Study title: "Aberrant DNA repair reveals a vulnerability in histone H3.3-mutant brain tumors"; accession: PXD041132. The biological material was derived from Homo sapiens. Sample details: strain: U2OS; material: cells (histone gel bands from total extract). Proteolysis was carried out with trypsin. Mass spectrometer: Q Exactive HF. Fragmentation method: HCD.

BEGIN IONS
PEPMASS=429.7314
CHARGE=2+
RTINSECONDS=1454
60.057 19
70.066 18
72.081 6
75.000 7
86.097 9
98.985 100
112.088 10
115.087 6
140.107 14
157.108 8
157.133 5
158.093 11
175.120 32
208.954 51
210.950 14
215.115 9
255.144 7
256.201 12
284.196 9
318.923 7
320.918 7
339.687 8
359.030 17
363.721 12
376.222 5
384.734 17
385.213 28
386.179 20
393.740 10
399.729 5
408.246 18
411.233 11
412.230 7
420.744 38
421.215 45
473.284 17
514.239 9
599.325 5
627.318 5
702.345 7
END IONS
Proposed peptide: RNDQIGR, probability 0.98
Molecular formula: C33H59N15O12 | Calculated mass: 857.4468 Da | Precursor error: +1.7 ppm | Matched intensity: 29% | Cleavages seen: 5 of 6 | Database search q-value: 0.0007 | From protein: Protein LRATD2 (LRATD2, Q96KN1) | Taxon: Homo sapiens | Measured neutral mass: 857.448 Da | Stretches of unproven order: N2-D3
Peak annotations: 86.097 (imm(L/I)), 112.088 (imm(R-NH3)), 157.108 (y1-H2O), 158.093 (y1-NH3), 175.120 (y1), 215.115 (y2-NH3), 386.179 (b3), 421.215 (precursor-NH3++), 473.284 (y4), 514.239 (b4), 599.325 (a5), 627.318 (b5), 702.345 (y6)